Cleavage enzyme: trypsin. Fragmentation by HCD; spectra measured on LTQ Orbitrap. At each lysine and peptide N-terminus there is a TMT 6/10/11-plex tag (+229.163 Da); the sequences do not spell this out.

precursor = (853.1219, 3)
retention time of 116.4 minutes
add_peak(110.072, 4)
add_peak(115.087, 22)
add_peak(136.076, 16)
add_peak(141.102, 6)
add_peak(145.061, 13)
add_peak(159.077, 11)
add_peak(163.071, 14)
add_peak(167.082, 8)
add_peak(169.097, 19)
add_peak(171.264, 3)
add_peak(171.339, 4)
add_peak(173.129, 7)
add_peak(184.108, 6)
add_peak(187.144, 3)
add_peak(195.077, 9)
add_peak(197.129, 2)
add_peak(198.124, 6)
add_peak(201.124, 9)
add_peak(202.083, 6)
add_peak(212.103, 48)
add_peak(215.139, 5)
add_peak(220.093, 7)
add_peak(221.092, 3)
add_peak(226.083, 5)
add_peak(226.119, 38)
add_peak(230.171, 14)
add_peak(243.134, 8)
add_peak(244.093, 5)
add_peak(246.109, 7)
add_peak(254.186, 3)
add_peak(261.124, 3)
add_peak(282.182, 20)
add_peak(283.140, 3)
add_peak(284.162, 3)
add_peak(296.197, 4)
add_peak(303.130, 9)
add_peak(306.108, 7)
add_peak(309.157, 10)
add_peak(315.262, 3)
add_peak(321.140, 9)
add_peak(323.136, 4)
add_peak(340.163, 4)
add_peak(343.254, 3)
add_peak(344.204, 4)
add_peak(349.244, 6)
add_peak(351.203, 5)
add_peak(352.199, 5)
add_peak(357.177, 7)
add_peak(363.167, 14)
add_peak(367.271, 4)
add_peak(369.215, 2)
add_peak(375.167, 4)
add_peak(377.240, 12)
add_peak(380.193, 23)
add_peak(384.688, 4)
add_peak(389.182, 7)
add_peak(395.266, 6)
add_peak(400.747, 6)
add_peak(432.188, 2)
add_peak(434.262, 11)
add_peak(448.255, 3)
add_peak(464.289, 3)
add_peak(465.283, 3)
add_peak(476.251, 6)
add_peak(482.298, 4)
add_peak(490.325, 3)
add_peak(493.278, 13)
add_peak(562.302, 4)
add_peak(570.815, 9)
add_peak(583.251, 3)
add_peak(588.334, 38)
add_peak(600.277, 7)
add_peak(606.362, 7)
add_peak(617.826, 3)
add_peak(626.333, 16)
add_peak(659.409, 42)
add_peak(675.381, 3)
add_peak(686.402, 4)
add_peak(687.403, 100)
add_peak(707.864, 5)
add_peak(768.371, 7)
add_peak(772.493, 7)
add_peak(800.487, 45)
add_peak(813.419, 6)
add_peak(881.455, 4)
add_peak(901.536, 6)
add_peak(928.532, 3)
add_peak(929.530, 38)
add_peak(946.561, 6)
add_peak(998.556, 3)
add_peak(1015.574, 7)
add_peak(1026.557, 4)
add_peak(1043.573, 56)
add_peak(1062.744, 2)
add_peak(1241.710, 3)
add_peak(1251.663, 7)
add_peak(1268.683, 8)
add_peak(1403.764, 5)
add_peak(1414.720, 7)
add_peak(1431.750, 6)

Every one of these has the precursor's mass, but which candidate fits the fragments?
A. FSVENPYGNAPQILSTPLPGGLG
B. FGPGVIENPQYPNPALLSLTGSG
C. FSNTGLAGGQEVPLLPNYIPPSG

Answer: B
Match counts for b and y ions: 1 for A, 12 for B and 3 for C.

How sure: 0.99
Ions assigned: 136.076 [imm Y], 141.102 [internal-PA-CO], 145.061 [y2-H2O], 159.077 [internal-TG], 163.071 [y2], 169.097 [internal-PA], 173.129 [internal-LS-CO], 184.108 [internal-NP-CO], 187.144 [internal-LT-CO], 197.129 [internal-LT-H2O], 198.124 [internal-PQ-CO], 201.124 [internal-LS], 202.083 [y3-H2O], 212.103 [internal-NP], 215.139 [internal-LT], 220.093 [y3], 226.083 [internal-EN-H2O], 226.119 [internal-PQ], 230.171 [whole tag], 243.134 [internal-IE], 244.093 [internal-EN], 246.109 [internal-TGS], 261.124 [internal-YP], 282.182 [internal-PAL], 283.140 [internal-NPA], 303.130 [y4-H2O], 309.157 [internal-PNP], 321.140 [y4], 340.163 [internal-NPQ], 349.244 [a1], 357.177 [internal-IEN], 375.167 [internal-YPN], 377.240 [b1], 380.193 [internal-PNPA], 389.182 [internal-PQY], 395.266 [internal-PALL], 434.262 [b2], 482.298 [internal-PALLS], 493.278 [internal-PNPAL], 588.334 [b4], 600.277 [internal-PQYPN], 606.362 [internal-PNPALL], 659.409 [a5], 687.403 [b5], 772.493 [a6], 800.487 [b6], 901.536 [a7], 929.530 [b7], 1015.574 [a8], 1043.573 [b8], 1251.663 [b10-NH3], 1268.683 [b10], 1414.720 [b11-NH3], 1431.750 [b11]